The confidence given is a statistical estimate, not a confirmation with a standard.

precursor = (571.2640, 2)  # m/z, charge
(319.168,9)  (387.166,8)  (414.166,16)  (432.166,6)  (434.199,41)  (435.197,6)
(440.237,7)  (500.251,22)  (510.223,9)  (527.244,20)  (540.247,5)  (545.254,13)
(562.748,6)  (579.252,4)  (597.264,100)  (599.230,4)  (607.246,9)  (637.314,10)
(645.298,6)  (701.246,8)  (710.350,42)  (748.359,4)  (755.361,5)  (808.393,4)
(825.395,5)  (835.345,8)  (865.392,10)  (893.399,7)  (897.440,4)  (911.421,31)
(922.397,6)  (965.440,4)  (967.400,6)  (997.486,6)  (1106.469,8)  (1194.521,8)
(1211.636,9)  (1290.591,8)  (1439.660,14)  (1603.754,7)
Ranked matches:
  ETSNIYDGSR	confident
PTMs: none
Calculated mass: 1140.5047 Da
Share of listed intensity explained: 60%
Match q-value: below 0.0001
Taxon: Flavobacterium johnsoniae
Residues the ladder does not order: E1-T2, S3-N4, G8-S9
Fragment matches: y3 319.168, b4-H2O 414.166, b4 432.166, y4 434.199, b5-H2O 527.244, b5 545.254, precursor-NH3(2+) 562.748, y5-H2O 579.252, y5 597.264, y6 710.350, y8-H2O 893.399, y8 911.421, b9 967.400

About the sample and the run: Taxonomy: Flavobacterium johnsoniae. The proteins were cleaved with trypsin. Instrument: timsTOF Pro.